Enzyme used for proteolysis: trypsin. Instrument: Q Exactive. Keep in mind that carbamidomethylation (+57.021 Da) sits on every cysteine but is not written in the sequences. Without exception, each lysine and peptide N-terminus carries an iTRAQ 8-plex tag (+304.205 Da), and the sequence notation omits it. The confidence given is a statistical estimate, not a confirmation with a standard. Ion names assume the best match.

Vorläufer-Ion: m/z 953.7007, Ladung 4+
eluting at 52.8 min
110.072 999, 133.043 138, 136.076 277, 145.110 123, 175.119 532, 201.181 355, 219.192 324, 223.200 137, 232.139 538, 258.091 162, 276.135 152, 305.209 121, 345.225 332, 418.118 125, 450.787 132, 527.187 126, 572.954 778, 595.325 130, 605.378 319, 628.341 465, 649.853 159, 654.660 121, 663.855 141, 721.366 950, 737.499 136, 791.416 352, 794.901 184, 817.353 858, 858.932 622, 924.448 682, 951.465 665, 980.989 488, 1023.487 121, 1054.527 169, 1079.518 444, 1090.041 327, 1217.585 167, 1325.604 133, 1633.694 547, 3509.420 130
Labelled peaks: 175.119 = y1, 232.139 = y2, 345.225 = y3, 605.378 = y5, 951.465 = y8, 1079.518 = y9, 1633.694 = y13, 817.353 = y13^2, 737.499 = b1, 450.787 = b2^2, 595.325 = b4^2, 663.855 = b5^2, 721.366 = b6^2, 794.901 = b7^2, 858.932 = b8^2, 572.954 = b8^3, 924.448 = b9^2, 980.989 = b10^2, 1054.527 = b11^2, 1090.041 = b12^2, 258.091 = int PC, 418.118 = int PCC, 110.072 = imm(H), 133.043 = imm(C(cam)), 136.076 = imm(Y), 305.209 = tag ion
Sequences that fit:
1. KYCEHDFQMLFAPCCHQCGEFIIGR | 0.99
Theoretical neutral mass: 3810.7811 Da | Precursor mass error: -1.9 ppm | Backbone bonds with an ion: 17 of 24 | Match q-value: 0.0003 | Order not fixed by the main ion series: C3-E4, P13-H16, C18-E20, F21-I22